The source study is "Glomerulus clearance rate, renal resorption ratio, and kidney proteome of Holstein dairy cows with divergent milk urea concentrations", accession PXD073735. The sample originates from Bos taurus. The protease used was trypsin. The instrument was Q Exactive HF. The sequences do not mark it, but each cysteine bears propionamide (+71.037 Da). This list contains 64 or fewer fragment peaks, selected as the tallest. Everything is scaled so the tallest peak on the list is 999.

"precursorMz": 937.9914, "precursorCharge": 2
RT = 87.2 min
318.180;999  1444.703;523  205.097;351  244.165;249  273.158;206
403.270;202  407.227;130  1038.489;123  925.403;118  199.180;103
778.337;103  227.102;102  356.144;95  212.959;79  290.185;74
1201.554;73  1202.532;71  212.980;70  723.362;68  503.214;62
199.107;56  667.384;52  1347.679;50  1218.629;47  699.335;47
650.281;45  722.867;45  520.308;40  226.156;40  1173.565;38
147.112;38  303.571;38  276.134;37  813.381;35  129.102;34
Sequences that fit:
- FGLIPEEFFQFLYPK | 70%
- FGLLPEEFFQFLYPK | 30%
Neutral mass: 1873.968 Da
Fragment annotation, taking the likeliest candidate: y1 147.112, y2 244.165, y3 407.227, y4 520.308, y5 667.384, y9 1218.629, y10 1347.679, y11 1444.703, y11++ 722.867, b2 205.097, b3 318.180, y1-H2O 129.102, y2-H2O 226.156, a3 290.185, int(PE-CO) 199.107, int(PE) 227.102, int(FQ) 276.134, int(PEE) 356.144, int(PEEF) 503.214, int(PEEFF) 650.281, int(PEEFFQ) 778.337